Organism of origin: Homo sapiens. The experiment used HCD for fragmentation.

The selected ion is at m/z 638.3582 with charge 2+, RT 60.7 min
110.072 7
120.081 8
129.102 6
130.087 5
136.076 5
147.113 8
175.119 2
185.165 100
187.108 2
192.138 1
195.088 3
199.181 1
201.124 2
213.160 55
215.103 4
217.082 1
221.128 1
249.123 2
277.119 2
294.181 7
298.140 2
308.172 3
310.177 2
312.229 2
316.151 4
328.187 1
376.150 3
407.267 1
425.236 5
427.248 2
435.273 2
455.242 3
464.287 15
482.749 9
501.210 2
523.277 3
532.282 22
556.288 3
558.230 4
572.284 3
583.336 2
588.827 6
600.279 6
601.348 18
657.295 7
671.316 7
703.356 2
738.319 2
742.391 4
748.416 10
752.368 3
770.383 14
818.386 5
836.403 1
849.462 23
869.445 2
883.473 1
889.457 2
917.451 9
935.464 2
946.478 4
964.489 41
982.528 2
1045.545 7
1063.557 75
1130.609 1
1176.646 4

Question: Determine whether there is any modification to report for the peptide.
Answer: No, none.

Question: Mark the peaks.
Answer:
147.113,y1
294.181,y2
407.267,y3
464.287,y4
601.348,y5
748.416,y6
849.462,y7
425.236,y7(2+)
964.489,y8
482.749,y8(2+)
1063.557,y9
532.282,y9(2+)
1176.646,y10
588.827,y10(2+)
213.160,b2
312.229,b3
869.445,b8
982.528,b9
129.102,y1-H2O
130.087,y1-NH3
946.478,y8-H2O
1045.545,y9-H2O
523.277,y9-H2O(2+)
185.165,a2
187.108,internal VD-CO
195.088,internal HG
215.103,internal VD
217.082,internal DT
221.128,internal TF-CO
249.123,internal TF
298.140,internal VDT-H2O
308.172,internal HGL
316.151,internal VDT
328.187,internal IVD
455.242,internal FHGL
501.210,internal DTFH
110.072,imm. H
120.081,imm. F

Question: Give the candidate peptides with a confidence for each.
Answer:
1) VIVDTFHGLFK - 99%

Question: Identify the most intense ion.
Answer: The m/z 185.165 peak is a2, meaning the first 2 residues (VI), charge 1+, minus CO.

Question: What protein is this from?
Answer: Ubiquitin carboxyl-terminal hydrolase 11 (USP11, P51784), residues 453 to 463; number of other genes with the same peptide: 1.

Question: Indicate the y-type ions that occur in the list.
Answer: y1, y2, y3, y4, y5, y6, y7, y8, y9 and y10.